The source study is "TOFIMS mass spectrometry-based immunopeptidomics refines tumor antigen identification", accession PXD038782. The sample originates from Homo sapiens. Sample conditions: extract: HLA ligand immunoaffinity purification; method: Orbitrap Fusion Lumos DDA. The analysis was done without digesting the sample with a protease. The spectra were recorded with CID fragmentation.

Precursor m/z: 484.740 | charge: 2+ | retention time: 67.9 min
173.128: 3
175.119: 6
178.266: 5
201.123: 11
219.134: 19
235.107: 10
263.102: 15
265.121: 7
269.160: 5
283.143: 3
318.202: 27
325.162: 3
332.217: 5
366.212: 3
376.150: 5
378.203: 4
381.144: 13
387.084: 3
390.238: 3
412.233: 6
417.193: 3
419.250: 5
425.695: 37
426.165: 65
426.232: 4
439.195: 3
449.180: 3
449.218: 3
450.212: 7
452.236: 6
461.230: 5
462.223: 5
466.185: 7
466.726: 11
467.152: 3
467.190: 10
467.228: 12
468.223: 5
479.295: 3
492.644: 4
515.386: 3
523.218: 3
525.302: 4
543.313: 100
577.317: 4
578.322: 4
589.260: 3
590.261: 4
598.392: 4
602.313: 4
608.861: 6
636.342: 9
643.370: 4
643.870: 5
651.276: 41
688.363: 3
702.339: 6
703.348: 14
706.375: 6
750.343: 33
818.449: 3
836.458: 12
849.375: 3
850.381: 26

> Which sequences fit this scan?
* DFYPGAVTV [near certain, 99%]

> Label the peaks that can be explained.
201.123  y2-H2O
219.134  y2
235.107  a2
263.102  b2
318.202  y3
426.165  b3
426.232  internal PGAVT
523.218  b4
525.302  y6-H2O
543.313  y6
651.276  b6
688.363  y7-H2O
706.375  y7
750.343  b7
Apparently also in the isolation window: IYITGSSII (2+, m/z 483.78): y3 332.217, b3 390.238, y4 419.250, y6 577.317